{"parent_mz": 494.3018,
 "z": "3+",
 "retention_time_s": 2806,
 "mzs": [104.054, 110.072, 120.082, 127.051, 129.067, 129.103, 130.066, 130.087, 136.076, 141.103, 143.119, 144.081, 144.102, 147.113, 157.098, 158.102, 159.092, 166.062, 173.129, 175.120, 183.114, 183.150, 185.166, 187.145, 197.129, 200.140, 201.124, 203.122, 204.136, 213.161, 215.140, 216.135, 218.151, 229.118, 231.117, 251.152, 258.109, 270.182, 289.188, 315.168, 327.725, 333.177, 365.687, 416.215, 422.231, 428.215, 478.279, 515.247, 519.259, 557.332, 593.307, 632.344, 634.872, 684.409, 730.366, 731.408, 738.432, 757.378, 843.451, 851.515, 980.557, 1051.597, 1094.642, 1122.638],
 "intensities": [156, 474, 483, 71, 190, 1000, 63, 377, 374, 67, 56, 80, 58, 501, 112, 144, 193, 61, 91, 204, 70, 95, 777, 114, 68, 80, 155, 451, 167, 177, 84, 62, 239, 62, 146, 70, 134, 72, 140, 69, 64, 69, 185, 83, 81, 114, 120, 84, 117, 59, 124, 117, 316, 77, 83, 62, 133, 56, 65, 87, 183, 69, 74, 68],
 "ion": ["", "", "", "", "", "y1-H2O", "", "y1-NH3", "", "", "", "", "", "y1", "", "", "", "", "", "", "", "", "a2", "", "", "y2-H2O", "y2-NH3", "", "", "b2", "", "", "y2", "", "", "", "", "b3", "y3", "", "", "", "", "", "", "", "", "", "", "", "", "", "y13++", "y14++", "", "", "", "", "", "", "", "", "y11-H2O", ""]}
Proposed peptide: IVGVGSRPALIEAAK
Probability: 90%
Alternative assignments: nothing close
Modified residues: none
Formula: C66H117N19O19
Calculated mass: 1479.8773 Da
Precursor mass error: +4.2 ppm
Explained intensity: 38%
Cleavages seen: 6 of 14
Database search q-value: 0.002
Source protein: NADP-dependent isopropanol dehydrogenase (adh, Q1Q2Z1)
Protein's organism: Kuenenia stuttgartiensis
Precursor neutral mass: 1479.884 Da

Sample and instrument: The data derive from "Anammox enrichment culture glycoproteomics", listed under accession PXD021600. Species in the dataset: Candidatus Kuenenia stuttgartensis and Candidatus Brocadia sapporoensis. Sample conditions: material: enrichment culture biomass. Proteins were cut into peptides with trypsin. The instrument was Q Exactive, and the fragmentation method was HCD.